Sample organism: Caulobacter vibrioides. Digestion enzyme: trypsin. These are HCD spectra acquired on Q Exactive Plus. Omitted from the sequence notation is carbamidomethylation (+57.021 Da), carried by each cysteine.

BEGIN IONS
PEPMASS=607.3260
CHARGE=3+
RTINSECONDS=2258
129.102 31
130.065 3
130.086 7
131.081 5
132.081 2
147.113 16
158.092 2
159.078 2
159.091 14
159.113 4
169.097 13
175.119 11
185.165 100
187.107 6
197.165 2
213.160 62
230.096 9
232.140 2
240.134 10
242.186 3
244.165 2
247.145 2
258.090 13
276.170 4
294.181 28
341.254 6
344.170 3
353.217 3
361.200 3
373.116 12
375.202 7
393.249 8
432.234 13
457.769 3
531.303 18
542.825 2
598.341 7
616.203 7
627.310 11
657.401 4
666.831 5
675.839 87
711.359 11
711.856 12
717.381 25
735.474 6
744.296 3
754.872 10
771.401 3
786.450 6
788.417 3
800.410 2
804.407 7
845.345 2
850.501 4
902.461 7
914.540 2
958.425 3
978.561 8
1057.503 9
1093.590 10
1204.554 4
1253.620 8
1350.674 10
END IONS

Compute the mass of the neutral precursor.
The neutral mass is 1818.956 Da, from (m/z − 1.00728) × 3.

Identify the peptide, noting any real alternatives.
VLVSAPCDGADKTIVFK
Est. probability: 0.99

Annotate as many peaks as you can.
y1-18 (129.102); y1-17 (130.086); internal SA-28 (131.081); y1 (147.113); internal SA (159.078); internal VS-28 (159.113); internal AP (169.097); a2 (185.165); internal VS (187.107); b2 (213.160); internal PC-28 (230.096); internal VF (247.145); internal PC (258.090); y2-18 (276.170); y2 (294.181); internal PCD (373.116); y3 (393.249); internal PCDGAD (616.203); y11^2 (627.310); y12-18^2 (666.831); y12^2 (675.839); y13^2 (711.359); y13^2+i (711.856); y6 (735.474); y14^2 (754.872); y15^2 (804.407); y7 (850.501); y9 (978.561); y10 (1093.590); y11 (1253.620); y12 (1350.674)
Another precursor seems to contribute: KIVSDGNGM[Oxidation]NAWVAWR (3+), giving y1 (175.119); b2 (242.186); b3 (341.254); y2 (361.200); y3 (432.234); y4 (531.303); y5 (717.381); b8 (771.401); y6 (788.417); y7 (902.461)